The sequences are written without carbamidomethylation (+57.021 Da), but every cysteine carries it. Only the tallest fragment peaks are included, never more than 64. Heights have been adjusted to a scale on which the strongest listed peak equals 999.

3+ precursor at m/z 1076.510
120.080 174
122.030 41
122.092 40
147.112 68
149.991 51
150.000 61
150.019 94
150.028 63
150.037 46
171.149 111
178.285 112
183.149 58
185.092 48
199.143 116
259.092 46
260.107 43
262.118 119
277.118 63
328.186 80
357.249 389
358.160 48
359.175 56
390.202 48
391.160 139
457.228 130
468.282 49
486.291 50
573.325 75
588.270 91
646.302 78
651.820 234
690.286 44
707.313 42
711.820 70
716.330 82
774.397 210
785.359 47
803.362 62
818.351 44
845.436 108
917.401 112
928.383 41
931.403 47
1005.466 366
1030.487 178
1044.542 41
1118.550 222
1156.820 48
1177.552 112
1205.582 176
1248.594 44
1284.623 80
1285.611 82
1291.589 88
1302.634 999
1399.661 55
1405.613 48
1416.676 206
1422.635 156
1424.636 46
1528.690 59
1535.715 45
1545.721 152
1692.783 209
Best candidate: VVEEMQSGGIFNMIFENPSLCASNSEPLK (almost certain, 99%)
Modified residues: only the fixed ones | Formula: C139H219N35O47S3 | Calculated monoisotopic mass: 3226.4985 Da | Explained intensity: 84% | Backbone bonds with an ion: 24 of 28 | Source protein: Regulator of G-protein signaling 12 (RGS12, O14924) | Protein's organism: Homo sapiens | Stretches of unproven order: S23-N24, P27-L28
Peak assignments:
imm(F)	120.08
y1	147.11
a2	171.15
int. PS	185.09
b2	199.14
int. EE	259.09
int. MQ	260.11
int. FN	262.12
int. FE	277.12
b3	328.19
y3	357.25
int. VEE	358.16
int. NMI	359.18
int. IFE	390.20
int. FEN	391.16
b4	457.23
y4-H2O	468.28
y4	486.29
y5	573.33
b5	588.27
y12^2	651.82
b6	716.33
y7	774.40
b7	803.36
y8	845.44
b9	917.40
y9	1005.47
b10	1030.49
y10	1118.55
b11	1177.55
y11	1205.58
y12-H2O	1284.62
y12-NH3	1285.61
b12	1291.59
y12	1302.63
y13-NH3	1399.66
b13-NH3	1405.61
y13	1416.68
b13	1422.64
y14-NH3	1528.69
b14	1535.72
y14	1545.72
y15	1692.78

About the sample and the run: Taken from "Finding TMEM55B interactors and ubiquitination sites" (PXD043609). The sample analysed here came from Homo sapiens. Experimental condition: strain: U2OS; material: cells; genotype: overexpression of TMEM55B-GFP; extract: GFP immunoprecipitation, gel bands. Proteolytic enzyme: trypsin. Setup: Orbitrap Fusion Lumos, HCD.